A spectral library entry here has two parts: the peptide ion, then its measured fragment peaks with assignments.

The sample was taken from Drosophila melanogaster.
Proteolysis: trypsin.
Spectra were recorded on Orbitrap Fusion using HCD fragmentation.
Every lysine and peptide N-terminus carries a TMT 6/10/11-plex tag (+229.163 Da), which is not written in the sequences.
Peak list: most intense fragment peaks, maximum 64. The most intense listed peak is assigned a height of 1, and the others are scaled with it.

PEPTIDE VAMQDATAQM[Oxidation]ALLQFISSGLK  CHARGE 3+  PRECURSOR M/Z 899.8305
- 191.085(0.085) (internal M[Oxidation]A-28)
- 200.103(0.088) (internal AQ)
- 219.080(0.113) (internal M[Oxidation]A)
- 230.170(0.303) (whole tag)
- 242.150(0.132) (internal LQ)
- 248.140(0.063) (internal QF-28)
- 259.075(0.059)
- 270.109(0.048)
- 276.101(0.111) (internal QM[Oxidation])
- 276.134(0.076) (internal QF)
- 283.140(0.043) (internal TAQ-18)
- 301.151(0.073) (internal TAQ)
- 329.128(0.046)
- 329.239(0.115) (b1)
- 330.112(0.107)
- 332.164(0.082) (internal M[Oxidation]AL)
- 347.139(0.172) (internal AQM[Oxidation])
- 376.276(0.688) (y1)
- 387.705(0.110)
- 389.219(0.088) (internal LQF)
- 400.276(0.148) (b2)
- 418.176(0.045) (internal AQM[Oxidation]A)
- 423.223(0.126)
- 464.742(0.302)
- 473.747(0.257)
- 486.263(0.045)
- 489.360(0.228) (y2)
- 500.261(0.434)
- 509.265(0.081)
- 531.317(0.178) (b3)
- 546.382(0.546) (y3)
- 564.290(0.135)
- 573.294(0.079)
- 614.814(0.189)
- 633.414(0.496) (y4)
- 637.808(0.218)
- 646.814(0.908)
- 650.333(0.075)
- 659.376(0.197) (b4)
- 682.332(0.114)
- 682.834(0.116)
- 692.878(0.057)
- 693.379(0.059)
- 702.438(0.052) (y5-18)
- 720.447(1.000) (y5)
- 774.403(0.481) (b5)
- 833.531(0.518) (y6)
- 845.441(0.467) (b6)
- 902.460(0.048)
- 918.494(0.047) (a7)
- 928.478(0.129) (b7-18)
- 946.489(0.492) (b7)
- 980.600(0.375) (y7)
- 999.515(0.121) (b8-18)
- 1017.526(0.413) (b8)
- 1034.552(0.048)
- 1091.633(0.077) (y8-17)
- 1108.659(0.193) (y8)
- 1145.584(0.283) (b9)
- 1221.743(0.116) (y9)
- 1292.621(0.049) (b10)
- 1299.659(0.046) (b11-64)
- 1363.658(0.060) (b11)
- 1364.660(0.065) (b11 iso1)
Match confidence: 0.99

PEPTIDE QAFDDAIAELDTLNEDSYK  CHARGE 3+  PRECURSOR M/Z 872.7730
- 120.081(0.031) (immonium F)
- 173.092(0.035) (internal AE-28)
- 185.128(0.053) (internal AI)
- 187.144(0.046) (internal TL-28)
- 197.128(0.040) (internal TL-18)
- 199.071(0.036) (internal DT-18)
- 201.086(0.133) (internal AE)
- 211.144(0.036)
- 215.139(0.037) (internal TL)
- 217.081(0.063) (internal DT)
- 225.123(0.033)
- 229.117(0.031) (internal LD)
- 230.170(0.423) (whole tag)
- 244.092(0.047) (internal NE)
- 248.180(0.035)
- 263.138(0.052)
- 273.212(0.036)
- 301.206(0.102)
- 310.211(0.033)
- 312.154(0.095) (internal LDT-18)
- 314.170(0.052) (internal IAE)
- 330.165(0.038) (internal LDT)
- 330.232(0.034) (a1)
- 340.149(0.040)
- 358.228(0.116) (b1)
- 376.275(0.420) (y1)
- 429.197(0.034) (internal AELD)
- 429.265(0.147) (b2)
- 439.215(0.054)
- 472.755(0.032)
- 483.348(0.041)
- 495.757(0.045)
- 511.343(0.115)
- 531.276(0.041)
- 539.338(0.202) (y2)
- 576.333(0.131) (b3)
- 582.416(0.064)
- 610.411(0.202)
- 626.369(0.396) (y3)
- 691.360(0.381) (b4)
- 709.370(0.051)
- 741.396(0.285) (y4)
- 806.386(0.544) (b5)
- 839.995(0.038)
- 840.496(0.108)
- 840.998(0.126)
- 849.428(0.045) (a6)
- 852.429(0.049) (y5-18)
- 870.439(0.146) (y5)
- 877.423(1.000) (b6)
- 962.512(0.049) (a7)
- 966.469(0.030) (y6-18)
- 967.454(0.081) (y6-17)
- 984.481(0.310) (y6)
- 990.507(0.315) (b7)
- 995.450(0.032)
- 1061.543(0.165) (b8)
- 1097.565(0.067) (y7)
- 1162.591(0.035) (a9)
- 1190.585(0.189) (b9)
- 1198.609(0.040) (y8)
- 1313.637(0.040) (y9)
- 1418.700(0.030) (b11)
- 1419.696(0.031) (b11 iso1)
Match confidence: 0.99